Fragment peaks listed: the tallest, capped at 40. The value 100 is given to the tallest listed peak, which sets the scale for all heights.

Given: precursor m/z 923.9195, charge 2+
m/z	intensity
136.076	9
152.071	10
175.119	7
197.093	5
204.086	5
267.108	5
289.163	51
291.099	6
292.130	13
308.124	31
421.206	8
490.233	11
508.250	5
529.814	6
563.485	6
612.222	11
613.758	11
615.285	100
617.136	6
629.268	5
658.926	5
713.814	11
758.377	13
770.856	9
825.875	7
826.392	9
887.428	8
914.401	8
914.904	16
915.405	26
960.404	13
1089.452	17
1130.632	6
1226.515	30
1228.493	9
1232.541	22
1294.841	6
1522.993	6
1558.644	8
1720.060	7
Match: no peptide assigned
Measured neutral mass: 1845.824 Da

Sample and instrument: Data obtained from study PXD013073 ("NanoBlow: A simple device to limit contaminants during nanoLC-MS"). Source organism: Mus musculus. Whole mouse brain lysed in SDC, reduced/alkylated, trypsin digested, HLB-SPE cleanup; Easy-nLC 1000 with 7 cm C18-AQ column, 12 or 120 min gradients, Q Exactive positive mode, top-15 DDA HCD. Conditions of this sample: material: brain tryptic digest; dose: 100 ng peptide injected. Proteins were proteolysed with trypsin. The instrument in this experiment was Q Exactive; ions were fragmented by HCD.